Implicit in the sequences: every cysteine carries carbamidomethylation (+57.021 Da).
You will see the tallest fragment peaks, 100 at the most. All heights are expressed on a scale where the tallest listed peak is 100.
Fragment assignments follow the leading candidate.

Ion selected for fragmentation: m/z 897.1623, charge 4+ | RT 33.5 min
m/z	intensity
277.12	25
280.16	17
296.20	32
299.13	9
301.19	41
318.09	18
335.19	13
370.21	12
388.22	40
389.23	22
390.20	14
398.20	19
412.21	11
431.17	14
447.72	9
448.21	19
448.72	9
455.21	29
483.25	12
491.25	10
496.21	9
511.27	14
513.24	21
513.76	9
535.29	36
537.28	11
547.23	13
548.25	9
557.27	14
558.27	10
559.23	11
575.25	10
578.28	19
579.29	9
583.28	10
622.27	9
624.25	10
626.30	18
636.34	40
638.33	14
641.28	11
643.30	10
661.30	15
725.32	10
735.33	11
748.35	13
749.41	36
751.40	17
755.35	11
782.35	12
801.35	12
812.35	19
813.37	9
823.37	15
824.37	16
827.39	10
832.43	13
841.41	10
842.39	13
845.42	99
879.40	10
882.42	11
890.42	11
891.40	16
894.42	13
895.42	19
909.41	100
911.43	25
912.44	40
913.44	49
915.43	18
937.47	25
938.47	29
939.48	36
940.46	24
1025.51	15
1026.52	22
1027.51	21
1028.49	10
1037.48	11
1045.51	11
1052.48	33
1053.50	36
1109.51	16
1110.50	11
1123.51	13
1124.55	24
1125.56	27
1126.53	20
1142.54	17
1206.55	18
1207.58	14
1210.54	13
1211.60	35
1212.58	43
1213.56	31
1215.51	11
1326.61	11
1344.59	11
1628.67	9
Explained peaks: 335.19 -> y3 +TSK, 578.28 -> y5 +GW, 725.32 -> y6 +M[Oxidation], 812.35 -> y7 +S, 909.41 -> y8 +P, 455.21 -> y8(2+), 1109.51 -> y10 +SL, 1206.55 -> y11 +P, 735.33 -> y19(3+), 890.42 -> b8, 1037.48 -> b9 +F, 891.40 -> y8-H2O, 1045.51 -> y10-CH4SO, 296.20 -> b3-H2O
Top candidate: VTLFEGENFQGCKFELSDDYPSLPSM[Oxidation]GWTSK (weak, 60%); else other (weak, 40%)

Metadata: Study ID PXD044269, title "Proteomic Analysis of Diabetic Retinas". The specimen is from Mus musculus. Conditions of this sample: strain: C57BL/6J; material: retina; extract: global proteome (no glycan enrichment). The protease here was trypsin. Fragmentation was carried out by HCD, with LTQ Orbitrap Velos as the instrument.